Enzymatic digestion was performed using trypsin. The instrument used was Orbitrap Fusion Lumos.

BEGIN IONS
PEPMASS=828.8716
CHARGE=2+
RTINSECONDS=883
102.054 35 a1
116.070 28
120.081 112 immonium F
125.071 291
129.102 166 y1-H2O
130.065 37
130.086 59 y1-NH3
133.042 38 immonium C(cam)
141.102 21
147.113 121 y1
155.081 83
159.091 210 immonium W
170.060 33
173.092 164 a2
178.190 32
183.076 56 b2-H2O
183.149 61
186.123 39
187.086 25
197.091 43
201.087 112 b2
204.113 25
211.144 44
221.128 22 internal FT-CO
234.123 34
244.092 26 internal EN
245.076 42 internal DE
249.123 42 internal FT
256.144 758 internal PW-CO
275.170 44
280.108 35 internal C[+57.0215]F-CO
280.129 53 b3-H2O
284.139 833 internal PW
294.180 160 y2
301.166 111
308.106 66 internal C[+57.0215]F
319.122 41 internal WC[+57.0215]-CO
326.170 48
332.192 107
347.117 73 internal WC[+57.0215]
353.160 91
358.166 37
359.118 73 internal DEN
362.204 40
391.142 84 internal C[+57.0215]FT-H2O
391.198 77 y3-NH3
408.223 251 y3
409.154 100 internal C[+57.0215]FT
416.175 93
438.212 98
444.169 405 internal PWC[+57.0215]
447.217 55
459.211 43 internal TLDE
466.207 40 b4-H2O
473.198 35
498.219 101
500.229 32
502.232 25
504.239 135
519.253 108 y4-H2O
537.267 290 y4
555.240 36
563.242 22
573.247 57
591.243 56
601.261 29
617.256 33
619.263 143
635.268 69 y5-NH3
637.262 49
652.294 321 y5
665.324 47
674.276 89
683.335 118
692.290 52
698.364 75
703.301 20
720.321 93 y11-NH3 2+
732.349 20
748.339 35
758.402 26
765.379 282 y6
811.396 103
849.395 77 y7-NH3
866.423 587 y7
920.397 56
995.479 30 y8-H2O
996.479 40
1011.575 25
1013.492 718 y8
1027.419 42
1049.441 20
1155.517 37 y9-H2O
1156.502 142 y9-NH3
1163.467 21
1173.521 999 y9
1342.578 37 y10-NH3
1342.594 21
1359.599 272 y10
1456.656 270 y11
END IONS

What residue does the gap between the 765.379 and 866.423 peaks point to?
Observed 101.044, residue mass 101.048, matched to threonine (T).

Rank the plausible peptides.
EAPWC[+57.0215]FTLDENFK (very high)

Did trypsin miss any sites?
The peptide contains none.

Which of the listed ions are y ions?
y1, y2, y3, y4, y5, y6, y7, y8, y9, y10 and y11.

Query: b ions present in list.
b2.

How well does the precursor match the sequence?
m/z calculated: 828.8718. Resulting error: -0.2 ppm.